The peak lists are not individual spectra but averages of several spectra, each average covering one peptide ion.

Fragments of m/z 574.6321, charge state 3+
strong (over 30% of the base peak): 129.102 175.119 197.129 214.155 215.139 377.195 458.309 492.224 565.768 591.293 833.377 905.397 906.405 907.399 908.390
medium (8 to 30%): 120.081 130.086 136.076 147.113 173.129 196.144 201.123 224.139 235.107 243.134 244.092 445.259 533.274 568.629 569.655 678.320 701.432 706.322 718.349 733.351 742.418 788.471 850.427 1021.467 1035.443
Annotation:
m/z 120.08: imm(F)
m/z 175.12: y1
m/z 445.26: y8²⁺
m/z 458.31: y4
m/z 568.63: parent-H2O³⁺
m/z 701.43: y6
m/z 718.35: b6
m/z 788.47: y7
m/z 833.38: b7
m/z 1021.47: b9
Candidates, best first:
1. IRFEGN[Deamidated]DTSKDAVLR: 0.90
Formula: C73H120N22O26
Calculated monoisotopic mass: 1720.8744 Da
Share of listed intensity explained: 22%
Backbone bonds with an ion: 6 of 14
Protein's organism: Escherichia coli
Order taken from the database: I1-N6, K10-D11, A12-L14

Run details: The sample analysed here came from Escherichia coli. Frag. method: HCD.